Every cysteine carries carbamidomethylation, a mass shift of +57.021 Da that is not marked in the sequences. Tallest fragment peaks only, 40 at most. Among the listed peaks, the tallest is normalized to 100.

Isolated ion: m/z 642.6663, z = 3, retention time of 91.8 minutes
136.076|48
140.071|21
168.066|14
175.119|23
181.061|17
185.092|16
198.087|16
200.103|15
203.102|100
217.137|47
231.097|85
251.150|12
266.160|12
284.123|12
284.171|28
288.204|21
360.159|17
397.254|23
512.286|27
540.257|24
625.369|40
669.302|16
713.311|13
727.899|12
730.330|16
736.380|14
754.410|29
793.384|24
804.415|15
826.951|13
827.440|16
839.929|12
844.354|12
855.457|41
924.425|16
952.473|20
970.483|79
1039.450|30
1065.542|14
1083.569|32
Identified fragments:
mz,ion
284.171,y2 +HK
397.254,y3 +L
512.286,y4 +D
625.369,y5 +L
754.410,y6 +E
855.457,y7 +T
970.483,y8 +D
1083.569,y9 +L
826.951,y14(2+)
730.330,b6
266.160,y2-H2O
952.473,y8-H2O
1065.542,y9-H2O
713.311,b6-NH3
Sequences that fit:
1. (carb)-TEAQKELLDTELDLHK: confident, 99%
Chemical formula: C82H136N22O31
Precursor error: +1.5 ppm
Matched intensity: 37%
Cleavages seen: 10 of 15
From protein: RNA-binding protein 27 (RBM27, Q9P2N5)
Protein positions: 896-911
Organism: Homo sapiens
Order not fixed by the main ion series: T1-E2, A3-E6, H15-K16
Likely also present: MIDMGFEGDIR, 2+, precursor 642.29. Ions: y1 175.119, y2 288.204, b3 360.159, y7 793.384, y8 924.425, y9 1039.450

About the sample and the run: The sample was taken from Homo sapiens. Recorded for this sample: strain: LoVo. Peptides were generated by digestion with trypsin. Ions fragmented via HCD.